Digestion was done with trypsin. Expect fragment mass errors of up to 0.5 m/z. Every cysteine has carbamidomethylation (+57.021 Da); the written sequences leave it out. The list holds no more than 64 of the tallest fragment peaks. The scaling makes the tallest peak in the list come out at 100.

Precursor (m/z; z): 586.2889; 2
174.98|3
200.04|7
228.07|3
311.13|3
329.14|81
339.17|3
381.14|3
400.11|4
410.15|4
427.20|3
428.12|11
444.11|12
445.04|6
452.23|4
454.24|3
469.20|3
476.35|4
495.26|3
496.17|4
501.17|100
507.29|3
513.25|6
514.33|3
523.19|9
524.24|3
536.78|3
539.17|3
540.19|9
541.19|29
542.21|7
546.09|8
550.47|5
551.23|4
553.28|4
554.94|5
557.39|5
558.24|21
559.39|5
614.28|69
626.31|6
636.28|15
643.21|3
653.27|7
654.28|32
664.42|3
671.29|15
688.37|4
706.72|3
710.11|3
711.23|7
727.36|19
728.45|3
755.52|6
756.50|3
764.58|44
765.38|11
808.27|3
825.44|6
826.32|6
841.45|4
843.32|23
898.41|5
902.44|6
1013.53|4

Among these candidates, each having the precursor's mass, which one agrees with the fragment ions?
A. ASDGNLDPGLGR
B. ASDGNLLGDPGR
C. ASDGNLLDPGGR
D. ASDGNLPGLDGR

B - ASDGNLLGDPGR.

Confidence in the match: secure
Fragment assignments:
| m/z | ion |
|---|---|
| 174.98 | y1 |
| 329.14 | y3 |
| 444.11 | y4 |
| 501.17 | y5 |
| 614.28 | y6 |
| 727.36 | y7 |
| 841.45 | y8 |
| 898.41 | y9 |
| 1013.53 | y10 |
| 558.24 | b6 |
| 671.29 | b7 |
| 843.32 | b9 |
| 311.13 | y3-H2O |
| 428.12 | b5-NH3 |
| 540.19 | b6-H2O |
| 541.19 | b6-NH3 |
| 653.27 | b7-H2O |
| 654.28 | b7-NH3 |
| 711.23 | b8-NH3 |
| 542.21 | b6-NH3 13C |
| 559.39 | b6 13C |